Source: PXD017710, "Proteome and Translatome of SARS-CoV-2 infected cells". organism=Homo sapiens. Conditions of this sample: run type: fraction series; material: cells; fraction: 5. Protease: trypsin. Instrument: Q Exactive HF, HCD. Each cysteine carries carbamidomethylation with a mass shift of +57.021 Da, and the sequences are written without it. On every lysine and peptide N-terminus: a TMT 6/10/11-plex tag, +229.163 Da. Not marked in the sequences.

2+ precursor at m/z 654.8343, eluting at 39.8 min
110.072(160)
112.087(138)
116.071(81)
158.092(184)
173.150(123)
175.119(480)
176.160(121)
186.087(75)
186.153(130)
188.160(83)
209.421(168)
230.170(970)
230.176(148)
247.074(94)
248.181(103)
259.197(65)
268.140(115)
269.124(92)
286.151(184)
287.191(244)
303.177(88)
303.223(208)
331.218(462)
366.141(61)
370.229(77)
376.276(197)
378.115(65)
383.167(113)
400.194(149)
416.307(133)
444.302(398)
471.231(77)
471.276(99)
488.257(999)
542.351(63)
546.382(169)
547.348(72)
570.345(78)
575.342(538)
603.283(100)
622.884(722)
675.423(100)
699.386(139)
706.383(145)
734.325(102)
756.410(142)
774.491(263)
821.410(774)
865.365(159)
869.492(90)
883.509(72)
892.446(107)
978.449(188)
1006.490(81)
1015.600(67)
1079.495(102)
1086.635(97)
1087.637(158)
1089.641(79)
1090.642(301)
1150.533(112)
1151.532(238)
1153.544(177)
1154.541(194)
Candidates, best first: {"TLMMDANQR": "almost certain"}
Formula: C50[13C]4H94N15[15N]O17S2
Calculated mass: 1307.6529 Da
Precursor error: +0.9 ppm
Explained intensity: 56%
Cleavages seen: 8 of 8
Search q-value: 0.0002
Order taken from the database: none
Peak labels:
112.09: imm(R-NH3)
158.09: y1-NH3
175.12: y1
186.09: internal-AN
230.17: intact tag
247.07: internal-MD
286.15: y2-NH3
303.18: y2
303.22: a1
331.22: b1
378.12: internal-MMD
400.19: y3-NH3
416.31: a2
444.30: b2
471.23: y4-NH3
488.26: y4
547.35: a3
575.34: b3
603.28: y5
706.38: b4
734.33: y6
821.41: b5
865.37: y7
892.45: b6
978.45: y8
1006.49: b7